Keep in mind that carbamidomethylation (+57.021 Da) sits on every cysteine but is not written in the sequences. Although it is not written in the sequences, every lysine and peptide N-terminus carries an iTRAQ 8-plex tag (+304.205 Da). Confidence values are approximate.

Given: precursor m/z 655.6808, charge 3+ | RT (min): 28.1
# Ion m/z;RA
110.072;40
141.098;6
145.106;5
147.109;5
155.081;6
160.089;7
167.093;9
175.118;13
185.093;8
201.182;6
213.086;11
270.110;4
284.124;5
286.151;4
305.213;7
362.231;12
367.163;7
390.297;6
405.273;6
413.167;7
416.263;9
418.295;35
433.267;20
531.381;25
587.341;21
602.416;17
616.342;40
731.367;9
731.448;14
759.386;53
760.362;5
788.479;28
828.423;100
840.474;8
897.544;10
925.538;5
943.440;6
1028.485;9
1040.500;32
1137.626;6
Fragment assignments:
  175.118 y1
  416.263 y3
  616.342 y5
  731.367 y6
  828.423 y7
  943.440 y8
  1040.500 y9
  418.295 b1
  531.381 b2
  602.416 b3
  731.448 b4
  788.479 b5
  925.538 b6
  1137.626 b8
  286.151 y2-NH3
  390.297 a1
  897.544 a6
  185.093 internal PD-CO
  213.086 internal PD
  284.124 internal PDA
  413.167 internal PDAE
  110.072 imm H
  305.213 intact tag
Top hit: LLAEGHPDPDAELQR (99%)
Mods: only the fixed ones | Chemical formula: C78[13C]7H137N24[15N]O28 | Calculated mass: 1964.0270 Da | Intensity explained: 70% | Bond coverage: 12 of 14 | Source protein: RNA-binding protein 25 (Rbm25, B2RY56) | Species: Mus musculus | Precursor neutral mass: 1964.021 Da | Residues the ladder does not order: A11-E12, L13-Q14

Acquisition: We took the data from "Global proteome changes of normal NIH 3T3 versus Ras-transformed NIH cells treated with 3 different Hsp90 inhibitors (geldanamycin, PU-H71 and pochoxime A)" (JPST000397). The sample analysed here came from Mus musculus. An isogenic pair of normal and Ras-transformed NIH-3T3 mouse fibroblasts was used to test how three chemically different Hsp90 inhibitors (geldanamycin, PU-H71, pochoxime A) change the proteome, and whether transformed cells are more sensitive. Cells were treated at IC25 doses or with DMSO for 24 h, and the eight conditions were multiplexed with iTRAQ 8-plex in three biological experiments, each fractionated before LC-MS/MS. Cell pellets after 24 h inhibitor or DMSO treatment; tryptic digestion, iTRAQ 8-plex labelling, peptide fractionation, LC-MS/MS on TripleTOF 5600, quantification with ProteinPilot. The sample: material: cultured fibroblast cells; time: 24 h treatment; medium: DMEM with 10% fetal bovine serum; mixed in run: normal NIH-3T3 and Ras-transformed NIH-3T3 cells treated with vehicle (DMSO), geldanamycin, PU-H71 or pochoxime A. Proteolysis: trypsin. Tandem mass spectra were obtained on TripleTOF 5600.